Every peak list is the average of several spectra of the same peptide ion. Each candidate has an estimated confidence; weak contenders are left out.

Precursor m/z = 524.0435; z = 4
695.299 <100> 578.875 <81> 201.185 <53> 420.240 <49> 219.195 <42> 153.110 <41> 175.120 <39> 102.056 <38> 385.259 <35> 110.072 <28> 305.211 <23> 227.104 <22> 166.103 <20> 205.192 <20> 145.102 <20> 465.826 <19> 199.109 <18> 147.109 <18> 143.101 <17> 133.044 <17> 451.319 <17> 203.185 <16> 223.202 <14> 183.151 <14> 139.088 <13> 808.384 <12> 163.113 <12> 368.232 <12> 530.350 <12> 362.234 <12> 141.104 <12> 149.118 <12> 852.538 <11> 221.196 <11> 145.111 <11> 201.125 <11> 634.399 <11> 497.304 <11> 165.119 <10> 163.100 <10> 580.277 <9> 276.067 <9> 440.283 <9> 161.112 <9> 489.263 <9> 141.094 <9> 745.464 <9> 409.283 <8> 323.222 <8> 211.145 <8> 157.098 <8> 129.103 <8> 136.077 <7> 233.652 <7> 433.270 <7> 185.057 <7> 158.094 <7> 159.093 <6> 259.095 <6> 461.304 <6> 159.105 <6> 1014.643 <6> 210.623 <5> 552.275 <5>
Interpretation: (itraq8)-DC(cam)DIEPELK(itraq8)PIR, near certain, 99%
Backbone bonds with an ion: 10 of 11; Residues whose order the peaks leave open: P10-I11
Ion assignments: imm. E = 102.06, imm. C(cam) = 133.04, y1-NH3 = 158.09, y1 = 175.12, tag ion = 305.21, y3-NH3 = 368.23, y3 = 385.26, y4++ = 409.28, b1 = 420.24, y5++ = 465.83, y6++ = 530.35, a2 = 552.28, y7++ = 578.88, b2 = 580.28, y8-H2O++ = 634.40, b3 = 695.30, b4 = 808.38

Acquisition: Species of origin: Escherichia coli. Spectra were acquired by HCD fragmentation.